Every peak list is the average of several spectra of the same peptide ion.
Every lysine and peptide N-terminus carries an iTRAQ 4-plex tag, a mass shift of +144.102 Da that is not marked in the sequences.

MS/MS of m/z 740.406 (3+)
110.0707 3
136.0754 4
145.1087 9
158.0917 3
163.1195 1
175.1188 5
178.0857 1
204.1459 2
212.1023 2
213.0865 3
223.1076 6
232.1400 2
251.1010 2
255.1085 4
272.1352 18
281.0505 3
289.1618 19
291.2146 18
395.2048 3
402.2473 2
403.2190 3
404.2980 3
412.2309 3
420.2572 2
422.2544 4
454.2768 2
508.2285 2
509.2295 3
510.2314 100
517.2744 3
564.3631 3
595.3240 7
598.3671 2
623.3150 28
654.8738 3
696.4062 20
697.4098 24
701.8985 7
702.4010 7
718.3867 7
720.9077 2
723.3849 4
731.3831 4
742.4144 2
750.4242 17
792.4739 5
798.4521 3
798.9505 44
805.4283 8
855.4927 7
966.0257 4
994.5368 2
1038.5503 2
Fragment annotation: 510.23 is b(3), 798.95 is y(11)^2, 623.32 is b(4), 289.16 is y(2), 272.14 is y(2)-NH3, 750.42 is y(10)^2, 145.11 is tag ion, 805.43 is y(5), 855.49 is y(12)^2, 702.40 is y(9)^2 isotope, 701.90 is y(9)^2, 595.32 is a(4), 792.47 is internal PPPKLD, 175.12 is y(1), 136.08 is Imm-Y, 966.03 is b(13)^2, 517.27 is y(7)^2, 564.36 is internal PPPK, 395.20 is b(2), 403.22 is y(5)^2, 158.09 is y(1)-NH3, 598.37 is internal PKLD, 232.14 is b(1), 402.25 is internal KE, 994.54 is y(14)^2, 204.15 is a(1)
Proposed peptide: SYDIPPPKLDKEDNR [0.99]
PTMs: only the fixed ones; Elemental formula: C90[13C]9H159N24[15N]3O30; Calculated mass: 2218.1959 Da; Bonds covered: 10 of 14; Stretches of unproven order: P7-K8, L9-D10, K11-D13

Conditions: The biological material was derived from Plasmodium falciparum. Fragmentation type: HCD.